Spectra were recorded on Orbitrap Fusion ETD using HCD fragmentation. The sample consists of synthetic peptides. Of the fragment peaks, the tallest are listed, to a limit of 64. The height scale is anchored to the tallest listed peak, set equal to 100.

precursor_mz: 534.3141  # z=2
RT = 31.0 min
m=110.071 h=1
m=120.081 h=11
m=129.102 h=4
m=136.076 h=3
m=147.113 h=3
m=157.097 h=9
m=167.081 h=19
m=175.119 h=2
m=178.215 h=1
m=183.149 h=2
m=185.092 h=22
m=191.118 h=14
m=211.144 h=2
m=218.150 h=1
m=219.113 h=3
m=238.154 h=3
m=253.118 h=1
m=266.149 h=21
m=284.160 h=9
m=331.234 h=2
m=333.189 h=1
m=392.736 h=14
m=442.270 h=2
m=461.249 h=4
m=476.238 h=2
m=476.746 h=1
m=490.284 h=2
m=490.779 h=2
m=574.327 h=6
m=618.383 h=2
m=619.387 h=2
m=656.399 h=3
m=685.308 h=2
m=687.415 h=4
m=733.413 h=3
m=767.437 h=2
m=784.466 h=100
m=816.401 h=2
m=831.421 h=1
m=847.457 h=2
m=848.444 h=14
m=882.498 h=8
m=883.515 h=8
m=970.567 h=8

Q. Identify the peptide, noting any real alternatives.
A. PSVPLIQASR, very likely; or SPVKTISAHK, long shot
The fragments do not clearly separate these candidates.

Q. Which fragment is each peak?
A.
175.119  y1 +R
333.189  y3 +AS
461.249  y4 +Q
574.327  y5 +I
687.415  y6 +L
784.466  y7 +P
392.736  y7^2+
442.270  y8^2+ +V
970.567  y9 +S
185.092  b2 +PS
284.160  b3 +V
767.437  y7-NH3
167.081  b2-H2O
266.149  b3-H2O
157.097  a2
183.149  internal PL-CO
211.144  internal PL

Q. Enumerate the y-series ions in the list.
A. y1, y3, y4, y5, y6, y7, y8 and y9.

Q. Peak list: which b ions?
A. b2 and b3.

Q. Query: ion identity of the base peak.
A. What appears at m/z 784.466 is y7, namely the last 7 residues (PLIQASR), charge 1+.